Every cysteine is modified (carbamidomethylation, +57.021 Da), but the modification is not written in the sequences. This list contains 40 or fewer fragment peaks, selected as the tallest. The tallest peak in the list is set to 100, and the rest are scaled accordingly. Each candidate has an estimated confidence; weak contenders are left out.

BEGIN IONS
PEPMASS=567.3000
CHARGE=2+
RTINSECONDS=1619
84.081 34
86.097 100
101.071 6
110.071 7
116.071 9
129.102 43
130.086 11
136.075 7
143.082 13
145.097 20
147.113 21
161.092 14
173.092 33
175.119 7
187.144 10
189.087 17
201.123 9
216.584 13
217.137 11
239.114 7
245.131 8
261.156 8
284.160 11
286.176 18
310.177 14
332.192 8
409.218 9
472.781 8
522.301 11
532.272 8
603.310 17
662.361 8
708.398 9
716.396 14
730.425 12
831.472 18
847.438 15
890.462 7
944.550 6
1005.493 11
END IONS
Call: KDEVSTWIR
Probability correct: 99%
Other contenders: none close
Chemical formula: C50H80N14O16
Calculated monoisotopic mass: 1132.5877 Da
Error: -2.0 ppm
Bonds covered: 4 of 8
Organism: Giardia duodenalis
Precursor neutral mass: 1132.585 Da
Peak labels: 175.119 -> y1 | 662.361 -> y5 | 890.462 -> y7 | 1005.493 -> y8 | 84.081 -> Imm-K-17 | 86.097 -> Imm-L/I

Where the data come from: The sample analysed here came from Giardia duodenalis assemblage B. The sample: strain: WBC6; material: trophozoites; genotype: wild type (untransfected); medium: modified TYI-S-33. Proteins were proteolysed with trypsin. The mass spectrometer used was Q Exactive HF, with HCD as the fragmentation method.